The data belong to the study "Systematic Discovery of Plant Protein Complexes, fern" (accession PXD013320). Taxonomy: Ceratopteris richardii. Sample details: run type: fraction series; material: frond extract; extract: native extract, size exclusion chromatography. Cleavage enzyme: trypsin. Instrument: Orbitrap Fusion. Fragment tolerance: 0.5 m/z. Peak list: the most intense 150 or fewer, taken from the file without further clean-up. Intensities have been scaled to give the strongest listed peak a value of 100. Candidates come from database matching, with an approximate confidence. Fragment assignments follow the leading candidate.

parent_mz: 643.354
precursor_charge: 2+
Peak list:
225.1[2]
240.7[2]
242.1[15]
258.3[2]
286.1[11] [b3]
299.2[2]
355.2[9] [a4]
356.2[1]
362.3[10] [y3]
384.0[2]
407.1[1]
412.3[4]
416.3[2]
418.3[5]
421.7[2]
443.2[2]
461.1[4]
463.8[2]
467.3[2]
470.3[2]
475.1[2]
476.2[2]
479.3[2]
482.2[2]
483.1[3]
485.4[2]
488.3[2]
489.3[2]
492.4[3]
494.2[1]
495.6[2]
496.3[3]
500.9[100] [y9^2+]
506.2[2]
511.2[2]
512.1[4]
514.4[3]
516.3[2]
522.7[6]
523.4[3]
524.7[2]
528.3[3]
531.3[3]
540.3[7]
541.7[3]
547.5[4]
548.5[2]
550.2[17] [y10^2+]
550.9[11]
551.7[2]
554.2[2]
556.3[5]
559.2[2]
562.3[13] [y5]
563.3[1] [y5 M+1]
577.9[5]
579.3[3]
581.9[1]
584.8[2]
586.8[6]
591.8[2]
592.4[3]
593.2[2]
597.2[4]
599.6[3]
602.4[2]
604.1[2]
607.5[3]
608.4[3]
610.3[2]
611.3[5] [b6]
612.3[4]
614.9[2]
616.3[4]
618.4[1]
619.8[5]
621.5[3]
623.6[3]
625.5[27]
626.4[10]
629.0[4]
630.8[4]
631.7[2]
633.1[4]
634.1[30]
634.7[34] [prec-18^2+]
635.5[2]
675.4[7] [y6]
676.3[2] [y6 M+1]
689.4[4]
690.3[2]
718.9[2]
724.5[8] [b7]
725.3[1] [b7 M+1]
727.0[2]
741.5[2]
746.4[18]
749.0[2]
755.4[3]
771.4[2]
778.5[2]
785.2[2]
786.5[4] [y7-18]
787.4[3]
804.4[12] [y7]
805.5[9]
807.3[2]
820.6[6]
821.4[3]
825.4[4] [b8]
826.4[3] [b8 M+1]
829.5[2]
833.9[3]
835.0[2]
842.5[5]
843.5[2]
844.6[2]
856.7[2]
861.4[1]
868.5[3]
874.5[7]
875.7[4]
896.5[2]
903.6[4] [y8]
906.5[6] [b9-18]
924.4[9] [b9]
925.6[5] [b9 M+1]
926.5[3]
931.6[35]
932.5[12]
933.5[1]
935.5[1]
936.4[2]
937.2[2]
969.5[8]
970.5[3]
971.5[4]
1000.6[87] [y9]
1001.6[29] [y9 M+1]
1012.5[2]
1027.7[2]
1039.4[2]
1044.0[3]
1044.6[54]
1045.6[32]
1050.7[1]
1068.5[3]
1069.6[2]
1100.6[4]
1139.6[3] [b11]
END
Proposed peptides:
* ADVPVELTVSQK, probability 99%
Monoisotopic mass: 1284.6925 Da
Bond coverage: 9 of 11
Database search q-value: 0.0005
Source protein: Uncharacterized protein (KP509_24G020900, A0A8T2RT30)
Protein's organism: Ceratopteris richardii
Neutral mass: 1284.693 Da
Order taken from the database: A1-D2, S10-Q11